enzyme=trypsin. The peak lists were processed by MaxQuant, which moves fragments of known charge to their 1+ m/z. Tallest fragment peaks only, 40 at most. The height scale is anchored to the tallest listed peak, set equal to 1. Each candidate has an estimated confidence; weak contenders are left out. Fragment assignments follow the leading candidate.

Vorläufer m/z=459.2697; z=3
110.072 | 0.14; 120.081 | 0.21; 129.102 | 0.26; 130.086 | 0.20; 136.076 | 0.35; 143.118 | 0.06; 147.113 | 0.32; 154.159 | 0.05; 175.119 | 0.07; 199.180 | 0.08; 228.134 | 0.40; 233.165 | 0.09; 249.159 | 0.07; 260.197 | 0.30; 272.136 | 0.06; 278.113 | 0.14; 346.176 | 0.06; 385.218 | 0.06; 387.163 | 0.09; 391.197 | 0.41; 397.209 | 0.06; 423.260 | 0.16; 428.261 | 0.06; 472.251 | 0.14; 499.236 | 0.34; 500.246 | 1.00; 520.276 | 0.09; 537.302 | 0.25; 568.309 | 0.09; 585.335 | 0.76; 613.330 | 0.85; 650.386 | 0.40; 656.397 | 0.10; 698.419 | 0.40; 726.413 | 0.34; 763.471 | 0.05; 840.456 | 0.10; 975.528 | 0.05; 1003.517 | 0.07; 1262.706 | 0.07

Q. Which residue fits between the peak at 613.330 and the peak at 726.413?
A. Gap 113.083: leucine or isoleucine (L/I), residue mass 113.084.

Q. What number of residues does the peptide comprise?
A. 11 residues in total.

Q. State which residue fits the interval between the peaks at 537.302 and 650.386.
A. The interval measures 113.084 and matches leucine or isoleucine (L/I), residue mass 113.084.

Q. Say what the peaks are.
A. 147.11 is y1 +K; 260.20 is y2 +L; 423.26 is y3 +Y; 537.30 is y4 +N; 650.39 is y5 +L; 763.47 is y6 +I; 1262.71 is y10; 385.22 is b3 +IDR; 500.25 is b4 +D; 613.33 is b5 +I; 726.41 is b6 +I; 129.10 is y1-H2O; 130.09 is y1-NH3; 520.28 is y4-NH3; 472.25 is a4; 585.34 is a5; 698.42 is a6; 228.13 is LN internal; 272.14 is DR internal; 278.11 is NY internal; 387.16 is DRD internal; 391.20 is LNY internal; 136.08 is immonium Y

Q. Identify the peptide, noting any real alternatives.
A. IDRDIILNYLK
Est. probability: 99%

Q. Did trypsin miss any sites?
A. Count: 1. Location: after R3.

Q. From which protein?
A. Mitochondrial-processing peptidase subunit alpha (LOC118262297, A0A9R0CU18, Spodoptera frugiperda), residues 241 to 251 (other genes whose proteins hold it: 1).